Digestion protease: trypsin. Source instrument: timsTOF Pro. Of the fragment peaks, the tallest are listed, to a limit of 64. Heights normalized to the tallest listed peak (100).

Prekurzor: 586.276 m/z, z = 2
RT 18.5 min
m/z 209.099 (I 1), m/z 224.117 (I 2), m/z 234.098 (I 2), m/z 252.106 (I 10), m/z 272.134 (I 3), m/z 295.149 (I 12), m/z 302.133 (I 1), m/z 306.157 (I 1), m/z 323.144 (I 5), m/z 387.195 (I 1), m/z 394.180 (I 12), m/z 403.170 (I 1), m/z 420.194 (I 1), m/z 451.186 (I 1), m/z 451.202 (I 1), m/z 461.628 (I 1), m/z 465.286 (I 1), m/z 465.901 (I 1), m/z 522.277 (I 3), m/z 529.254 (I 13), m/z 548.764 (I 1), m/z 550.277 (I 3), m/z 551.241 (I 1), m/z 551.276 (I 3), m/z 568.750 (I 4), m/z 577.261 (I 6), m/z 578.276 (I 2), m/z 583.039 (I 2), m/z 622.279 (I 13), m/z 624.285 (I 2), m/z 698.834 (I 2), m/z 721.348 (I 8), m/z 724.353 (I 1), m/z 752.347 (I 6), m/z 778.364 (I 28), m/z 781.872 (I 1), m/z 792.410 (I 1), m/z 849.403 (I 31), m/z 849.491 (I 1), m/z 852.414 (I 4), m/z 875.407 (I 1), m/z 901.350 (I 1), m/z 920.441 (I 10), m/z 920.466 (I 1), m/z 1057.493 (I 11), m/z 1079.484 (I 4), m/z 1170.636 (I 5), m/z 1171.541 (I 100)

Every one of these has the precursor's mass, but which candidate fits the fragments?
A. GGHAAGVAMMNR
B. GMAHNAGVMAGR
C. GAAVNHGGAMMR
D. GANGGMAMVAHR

Option A: GGHAAGVAMMNR.

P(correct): 99%
Peaks accounted for:
a3+	224.117
b3-H2O+	234.098
b3+	252.106
y2-NH3+	272.134
a4+	295.149
b4+	323.144
b5+	394.180
y3-NH3+	403.170
y3+	420.194
b6+	451.202
a7+	522.277
y10++	529.254
b7+	550.277
y4+	551.241
precursor-H2O++	577.261
y5+	622.279
y6+	721.348
a9+	724.353
b9+	752.347
y7+	778.364
y8+	849.403
y9+	920.441
y10+	1057.493
precursor+	1171.541